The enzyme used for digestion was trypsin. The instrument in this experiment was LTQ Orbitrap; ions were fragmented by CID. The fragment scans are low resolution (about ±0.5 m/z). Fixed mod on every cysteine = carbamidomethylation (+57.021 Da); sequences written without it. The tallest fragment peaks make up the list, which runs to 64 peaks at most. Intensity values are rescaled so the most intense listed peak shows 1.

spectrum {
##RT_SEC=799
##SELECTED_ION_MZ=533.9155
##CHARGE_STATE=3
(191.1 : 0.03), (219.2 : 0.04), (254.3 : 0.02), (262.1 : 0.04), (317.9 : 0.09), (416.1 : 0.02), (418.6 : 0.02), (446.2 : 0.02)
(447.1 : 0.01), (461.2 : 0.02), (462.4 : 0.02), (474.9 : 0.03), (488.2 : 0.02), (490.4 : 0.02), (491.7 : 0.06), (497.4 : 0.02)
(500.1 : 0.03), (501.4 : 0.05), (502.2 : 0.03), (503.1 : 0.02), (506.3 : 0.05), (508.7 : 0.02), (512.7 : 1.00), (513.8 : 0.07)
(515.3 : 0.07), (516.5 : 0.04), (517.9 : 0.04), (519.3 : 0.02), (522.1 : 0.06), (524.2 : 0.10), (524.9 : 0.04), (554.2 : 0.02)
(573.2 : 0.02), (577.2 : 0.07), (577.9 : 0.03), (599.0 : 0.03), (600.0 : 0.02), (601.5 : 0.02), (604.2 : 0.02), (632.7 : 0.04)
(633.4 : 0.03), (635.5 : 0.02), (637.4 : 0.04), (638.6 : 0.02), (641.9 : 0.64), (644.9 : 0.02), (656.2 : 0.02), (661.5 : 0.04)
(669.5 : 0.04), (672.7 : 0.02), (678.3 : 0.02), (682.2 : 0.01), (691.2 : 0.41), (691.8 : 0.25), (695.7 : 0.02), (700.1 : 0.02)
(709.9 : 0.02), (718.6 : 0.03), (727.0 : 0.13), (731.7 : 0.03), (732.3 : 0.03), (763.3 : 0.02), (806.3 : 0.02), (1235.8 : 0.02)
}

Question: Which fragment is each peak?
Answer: 262.1 [y2 +DK], 462.4 [y8++], 512.7 [y9++ +T], 577.2 [y10++ +E], 641.9 [y11++ +E], 691.2 [y12++ +V], 727.0 [y13++ +A], 219.2 [b2 +M(+15.99)A], 317.9 [b3 +V], 524.2 [b10++], 191.1 [a2]

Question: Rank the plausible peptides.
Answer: {"M(+15.99)AVEETGRGVYEDK": 0.99}

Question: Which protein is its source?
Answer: Aldehyde-alcohol dehydrogenase (C8U37_1337, A0A2T5I843), residues 64 to 77.